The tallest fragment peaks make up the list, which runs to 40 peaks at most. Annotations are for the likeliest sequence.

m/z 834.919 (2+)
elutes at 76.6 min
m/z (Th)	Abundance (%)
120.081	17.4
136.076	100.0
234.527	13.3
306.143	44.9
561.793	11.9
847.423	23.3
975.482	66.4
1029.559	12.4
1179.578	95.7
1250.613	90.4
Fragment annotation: y8 = 847.42, y10 = 975.48, y12 = 1179.58, y13 = 1250.61, b3 = 306.14, imm. F = 120.08, imm. Y = 136.08
Leading candidate: AAYIAGFGATSNLEAGR (confidence 0.90)
PTMs: none; Chemical formula: C73H113N21O24; Theoretical neutral mass: 1667.8267 Da; Matched intensity: 92%; Backbone bonds with an ion: 5 of 16; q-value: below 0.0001; Precursor neutral mass: 1667.823 Da

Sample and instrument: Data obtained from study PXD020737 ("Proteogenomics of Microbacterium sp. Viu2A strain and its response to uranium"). Species: Microbacterium sp. The sample: strain: Viu2A. Peptides were generated by digestion with trypsin. Measured on Q Exactive HF.